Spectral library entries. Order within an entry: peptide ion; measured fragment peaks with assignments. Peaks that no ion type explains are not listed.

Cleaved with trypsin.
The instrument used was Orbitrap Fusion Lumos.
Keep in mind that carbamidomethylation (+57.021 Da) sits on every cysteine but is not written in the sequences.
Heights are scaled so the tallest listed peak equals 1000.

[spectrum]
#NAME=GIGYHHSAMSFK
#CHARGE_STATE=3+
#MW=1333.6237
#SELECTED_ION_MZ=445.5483
#mz,Intensity,Ion
110.071,284,H immonium
120.081,130,F immonium
129.102,1000,y1-H2O
130.086,463,y1-NH3
143.118,726,a2
147.113,557,y1
294.181,76,y2
358.150,124,internal GYH
583.285,73,y5
670.321,142,y6
807.381,172,y7
944.439,112,y8
Confidence: 99%

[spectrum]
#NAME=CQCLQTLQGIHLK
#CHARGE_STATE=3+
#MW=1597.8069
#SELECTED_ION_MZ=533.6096
#mz,Intensity,Ion
101.071,242,Q immonium
110.071,190,H immonium
129.102,174,y1-H2O
133.043,149,a1
147.113,140,y1
251.151,142,internal IH
289.093,276,b2
308.173,200,internal GIH
397.255,368,y3
449.126,620,b3
562.211,401,b4
567.361,735,y5
678.395,1000,y6-NH3
690.268,333,b5
695.420,657,y6
773.307,186,b6-H2O
791.319,330,b6
808.504,372,y7
909.550,394,y8
Confidence: 99%

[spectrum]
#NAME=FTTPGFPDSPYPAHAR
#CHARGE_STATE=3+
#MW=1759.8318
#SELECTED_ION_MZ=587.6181
#mz,Intensity,Ion
120.081,223,F immonium
136.076,59,Y immonium
155.081,179,internal PG
175.119,40,y1
185.092,68,internal SP
213.087,72,internal PD
221.128,104,a2
231.112,287,b2-H2O
238.118,30,internal TPG-H2O
246.156,38,y2
249.123,48,b2
256.128,44,internal TPG
300.118,80,internal PDS
302.149,145,internal PGF
332.159,125,b3-H2O
383.214,63,y3
403.197,30,internal TPGF
440.724,30,y8-H2O^2
454.253,76,y4
514.227,62,internal PGFPD
534.277,42,y5-NH3
551.304,1000,y5
601.261,77,internal PGFPDS
714.368,155,y6
811.419,402,y7
898.451,340,y8
1013.474,108,y9
1092.513,45,y10-H2O
1110.530,625,y10
1257.600,80,y11
1314.616,42,y12
1411.676,153,y13
Confidence: 99%

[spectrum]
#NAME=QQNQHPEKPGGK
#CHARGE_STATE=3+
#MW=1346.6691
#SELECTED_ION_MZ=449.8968
#mz,Intensity,Ion
110.071,584,H immonium
129.102,550,y1-H2O
130.086,114,y1-NH3
147.113,133,y1
204.134,118,y2
212.104,187,internal PGG
239.112,152,b2-H2O
240.098,351,b2-NH3
261.156,185,y3
356.701,608,y7^2
358.208,1000,y4
425.232,156,y8^2
481.215,248,b4-H2O
486.303,295,y5
601.803,156,y11-NH3^2
618.272,170,b5-H2O
712.398,995,y7
1091.557,463,y10
Confidence: 99%